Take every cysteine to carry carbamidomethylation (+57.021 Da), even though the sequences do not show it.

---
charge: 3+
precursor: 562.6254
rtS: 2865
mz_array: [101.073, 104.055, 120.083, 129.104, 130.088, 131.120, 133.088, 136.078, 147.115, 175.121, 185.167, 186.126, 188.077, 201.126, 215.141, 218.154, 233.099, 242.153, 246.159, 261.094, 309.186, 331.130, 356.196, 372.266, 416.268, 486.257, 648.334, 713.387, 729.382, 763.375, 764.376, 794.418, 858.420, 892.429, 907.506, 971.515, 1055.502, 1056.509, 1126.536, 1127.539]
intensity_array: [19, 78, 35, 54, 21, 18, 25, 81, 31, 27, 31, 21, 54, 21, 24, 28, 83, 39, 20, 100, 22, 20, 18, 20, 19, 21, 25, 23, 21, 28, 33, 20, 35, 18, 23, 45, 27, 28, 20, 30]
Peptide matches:
- MELQNVLEM[Oxidation]NHIAK [highly likely]
Mods: oxidation on M9
Molecular formula: C71H120N20O23S2
Calculated monoisotopic mass: 1684.8277 Da
Error: +15.8 ppm
Share of listed intensity explained: 51%
Bonds covered: 6 of 13
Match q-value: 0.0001
Residues the ladder does not order: M1-E2, L3-V6, M9-I12
Fragment ions:
101.073  imm Q
104.055  imm M
129.104  y1-H2O+
130.088  y1-NH3+
147.115  y1+
201.126  y2-NH3+
218.154  y2+
233.099  a2+
242.153  internal-LQ
261.094  b2+
356.196  internal-LQN
486.257  y8++
648.334  y11-NH3++
713.387  y12++
729.382  y6+
858.420  y7+
971.515  y8+

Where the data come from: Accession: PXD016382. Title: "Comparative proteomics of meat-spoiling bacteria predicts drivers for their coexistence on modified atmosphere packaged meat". Experimental condition: material: bacterial cells; medium: meat simulation medium; time: exponential growth phase. The proteins were cleaved with trypsin. Acquisition details: instrument Q Exactive HF-X, fragmentation HCD.